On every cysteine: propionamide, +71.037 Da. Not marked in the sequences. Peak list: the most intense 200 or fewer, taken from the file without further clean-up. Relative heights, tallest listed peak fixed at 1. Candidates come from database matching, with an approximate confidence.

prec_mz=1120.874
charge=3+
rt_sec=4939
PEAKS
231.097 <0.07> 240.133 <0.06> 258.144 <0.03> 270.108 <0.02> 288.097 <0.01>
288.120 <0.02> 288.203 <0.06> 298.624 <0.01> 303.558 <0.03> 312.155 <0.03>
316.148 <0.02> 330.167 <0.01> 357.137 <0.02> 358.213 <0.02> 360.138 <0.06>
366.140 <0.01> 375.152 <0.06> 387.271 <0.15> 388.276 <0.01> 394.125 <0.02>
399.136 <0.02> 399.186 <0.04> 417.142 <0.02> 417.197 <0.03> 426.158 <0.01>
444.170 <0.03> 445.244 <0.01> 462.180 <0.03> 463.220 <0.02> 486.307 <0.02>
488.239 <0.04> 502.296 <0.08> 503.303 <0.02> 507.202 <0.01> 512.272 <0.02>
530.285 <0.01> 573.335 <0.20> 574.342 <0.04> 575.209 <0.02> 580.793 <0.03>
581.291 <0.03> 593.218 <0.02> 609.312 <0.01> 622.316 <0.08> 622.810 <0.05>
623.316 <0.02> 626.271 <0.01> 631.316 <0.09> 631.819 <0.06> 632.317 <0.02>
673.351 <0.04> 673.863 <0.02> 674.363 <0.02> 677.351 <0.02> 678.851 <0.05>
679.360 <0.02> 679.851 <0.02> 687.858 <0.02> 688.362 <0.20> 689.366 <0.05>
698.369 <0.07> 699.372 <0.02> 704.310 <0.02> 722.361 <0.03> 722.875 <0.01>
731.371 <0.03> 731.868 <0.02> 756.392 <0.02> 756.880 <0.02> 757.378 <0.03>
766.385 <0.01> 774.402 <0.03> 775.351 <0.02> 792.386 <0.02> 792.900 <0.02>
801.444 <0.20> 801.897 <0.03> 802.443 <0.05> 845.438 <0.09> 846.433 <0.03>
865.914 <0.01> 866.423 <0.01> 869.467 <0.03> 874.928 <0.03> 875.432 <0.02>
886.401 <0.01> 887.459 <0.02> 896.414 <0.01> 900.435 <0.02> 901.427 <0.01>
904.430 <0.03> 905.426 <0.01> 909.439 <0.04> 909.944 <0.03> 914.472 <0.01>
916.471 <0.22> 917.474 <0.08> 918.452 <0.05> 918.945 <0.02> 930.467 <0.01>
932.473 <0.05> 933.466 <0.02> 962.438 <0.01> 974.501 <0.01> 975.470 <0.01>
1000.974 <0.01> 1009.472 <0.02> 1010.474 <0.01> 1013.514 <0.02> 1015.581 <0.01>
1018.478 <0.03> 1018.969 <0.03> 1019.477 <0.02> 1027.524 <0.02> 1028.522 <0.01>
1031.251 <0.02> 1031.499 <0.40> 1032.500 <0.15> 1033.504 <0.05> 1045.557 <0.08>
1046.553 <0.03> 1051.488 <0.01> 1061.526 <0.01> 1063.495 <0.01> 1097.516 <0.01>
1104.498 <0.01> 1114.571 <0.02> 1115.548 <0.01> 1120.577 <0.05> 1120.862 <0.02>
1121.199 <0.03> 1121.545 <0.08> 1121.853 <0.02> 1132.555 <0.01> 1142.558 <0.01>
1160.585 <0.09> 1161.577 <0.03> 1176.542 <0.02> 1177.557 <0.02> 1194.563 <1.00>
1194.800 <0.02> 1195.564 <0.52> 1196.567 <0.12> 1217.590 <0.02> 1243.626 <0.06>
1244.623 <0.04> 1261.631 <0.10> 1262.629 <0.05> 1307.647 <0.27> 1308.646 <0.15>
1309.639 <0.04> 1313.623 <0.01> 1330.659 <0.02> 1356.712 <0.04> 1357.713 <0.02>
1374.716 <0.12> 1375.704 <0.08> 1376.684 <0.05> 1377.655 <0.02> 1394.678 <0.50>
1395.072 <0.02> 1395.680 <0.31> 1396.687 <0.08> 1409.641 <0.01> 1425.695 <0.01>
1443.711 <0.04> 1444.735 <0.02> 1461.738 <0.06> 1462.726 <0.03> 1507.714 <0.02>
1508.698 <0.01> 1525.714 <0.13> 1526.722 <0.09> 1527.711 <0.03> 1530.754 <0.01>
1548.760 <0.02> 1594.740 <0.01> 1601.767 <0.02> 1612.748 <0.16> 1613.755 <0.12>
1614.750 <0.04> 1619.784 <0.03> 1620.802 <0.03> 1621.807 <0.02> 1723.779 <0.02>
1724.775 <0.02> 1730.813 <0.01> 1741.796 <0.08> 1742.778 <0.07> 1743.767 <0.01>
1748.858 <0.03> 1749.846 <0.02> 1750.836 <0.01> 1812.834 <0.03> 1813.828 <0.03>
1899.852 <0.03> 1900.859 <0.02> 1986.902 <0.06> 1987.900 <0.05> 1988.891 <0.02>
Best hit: TEEKPIFSLDTISSAESMSIYDDIDADVLR (almost certain, 99%)
Modifications: none; Elemental formula: C145H230N34O55S; Calculated monoisotopic mass: 3359.5966 Da; Explained intensity: 81%; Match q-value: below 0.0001; Source protein: ATP synthase F(1) complex subunit gamma, mitochondrial (ATP5F1C, P05631); Residues: 198-227; Observed mass: 3359.600 Da; Order not shown by the fragments: T1-E2, P5-I6, L29-R30
Peak assignments: b2+ (231.10) | internal-EK-H2O (240.13) | internal-EK (258.14) | internal-SAE-H2O (270.11) | internal-SAE (288.12) | y2+ (288.20) | internal-LDT-H2O (312.16) | internal-SLD (316.15) | internal-LDT (330.17) | internal-PIF (358.21) | b3+ (360.14) | internal-SSAE (375.15) | y3+ (387.27) | y3+ isotope (388.28) | internal-YDD (394.13) | internal-SLDT (417.20) | internal-PIFS (445.24) | internal-FSLD (463.22) | internal-KPIF (486.31) | b4+ (488.24) | y4+ (502.30) | y4+ isotope (503.30) | y5+ (573.34) | y5+ isotope (574.34) | b10++ (580.79) | b10++ isotope (581.29) | b11-H2O++ (622.32) | b11++ (631.32) | b11++ isotope (631.82) | b11++ 2nd isotope (632.32) | internal-PIFSLD (673.35) | b12-H2O++ (678.85) | b12++ (687.86) | y6+ (688.36) | y6+ isotope (689.37) | b6+ (698.37) | b6+ isotope (699.37) | b13-H2O++ (722.36) | b13++ (731.37) | b13++ isotope (731.87) | b14-NH3++ (766.39) | y7+ (801.44) | b15-NH3++ (801.90) | y7+ isotope (802.44) | b7+ (845.44) | b7+ isotope (846.43) | b16-H2O++ (865.91) | b16-H2O++ isotope (866.42) | b16++ (874.93) | b16++ isotope (875.43) | b17-H2O++ (909.44) | b17-H2O++ isotope (909.94) | b8-H2O+ (914.47) | y8+ (916.47) | y8+ isotope (917.47) | b17++ (918.45) | b17++ isotope (918.95) | b8+ (932.47) | b18-NH3++ (975.47) | b19-H2O++ (1018.48) | y9+ (1031.50) | y9+ isotope (1032.50) | y9+ 2nd isotope (1033.50) | b9+ (1045.56) | b9+ isotope (1046.55) | b10-H2O+ (1142.56) | b10+ (1160.59) | y10-H2O+ (1176.54) | y10+ (1194.56) | y10+ isotope (1195.56) | y10+ 2nd isotope (1196.57) | b11-H2O+ (1243.63) | b11-H2O+ isotope (1244.62) | b11+ (1261.63) | b11+ isotope (1262.63) | y11+ (1307.65) | y11+ isotope (1308.65) | y11+ 2nd isotope (1309.64) | b12-H2O+ (1356.71) | b12-H2O+ isotope (1357.71) | b12+ (1374.72) | y12-H2O+ (1376.68) | y12-NH3+ (1377.66) | y12+ (1394.68) | y12+ isotope (1395.68) | y12+ 2nd isotope (1396.69) | b13-NH3+ (1444.74) | b13+ (1461.74) | y13-H2O+ (1507.71) | y13-NH3+ (1508.70) | y13+ (1525.71) | y13+ isotope (1526.72) | b14-H2O+ (1530.75) | b14+ (1548.76) | y14-H2O+ (1594.74) | y14+ (1612.75) | y14+ isotope (1613.76) | y14+ 2nd isotope (1614.75) | y15-H2O+ (1723.78) | y15-H2O+ isotope (1724.78) | y15+ (1741.80) | b16+ (1748.86) | y16+ (1812.83) | y16+ isotope (1813.83) | y17+ (1899.85) | y17+ isotope (1900.86) | y18+ (1986.90) | y18+ isotope (1987.90) | y18+ 2nd isotope (1988.89)

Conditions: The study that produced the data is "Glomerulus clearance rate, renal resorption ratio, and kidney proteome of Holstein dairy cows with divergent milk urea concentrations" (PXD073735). The sample originates from Bos taurus. The enzyme used for digestion was trypsin. Data were collected on Q Exactive HF.